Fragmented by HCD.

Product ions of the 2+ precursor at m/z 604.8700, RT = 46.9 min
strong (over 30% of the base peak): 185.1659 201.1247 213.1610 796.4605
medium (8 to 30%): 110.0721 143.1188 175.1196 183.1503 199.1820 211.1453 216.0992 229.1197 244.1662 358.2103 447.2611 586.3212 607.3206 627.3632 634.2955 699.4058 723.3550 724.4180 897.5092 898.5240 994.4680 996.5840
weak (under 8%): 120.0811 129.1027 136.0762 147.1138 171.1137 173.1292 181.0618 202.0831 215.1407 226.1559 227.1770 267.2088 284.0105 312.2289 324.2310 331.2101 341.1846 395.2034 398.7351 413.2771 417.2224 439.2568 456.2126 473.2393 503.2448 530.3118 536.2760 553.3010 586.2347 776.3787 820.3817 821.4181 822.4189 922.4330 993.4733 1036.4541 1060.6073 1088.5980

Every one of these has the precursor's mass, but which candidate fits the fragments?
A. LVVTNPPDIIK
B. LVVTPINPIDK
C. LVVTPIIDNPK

Candidate C, LVVTPIIDNPK. b and y ions matched to peaks: 8 for A, 10 for B and 13 for C.

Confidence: 99%
Fragment ions: y1-H2O at 129.1027, y1 at 147.1138, int VT-CO at 173.1292, int PI-CO at 183.1503, a2 at 185.1659, int II-CO at 199.1820, int VT at 201.1247, int PI at 211.1453, b2 at 213.1610, y2-H2O at 226.1559, int II at 227.1770, int ID at 229.1197, y2 at 244.1662, b3 at 312.2289, int PII at 324.2310, y3-NH3 at 341.1846, y3 at 358.2103, y7++ at 398.7351, b4 at 413.2771, int PIID at 439.2568, y4-NH3 at 456.2126, y4 at 473.2393, int PIIDN at 553.3010, y5 at 586.3212, y6 at 699.4058, y7 at 796.4605, y8 at 897.5092, y9 at 996.5840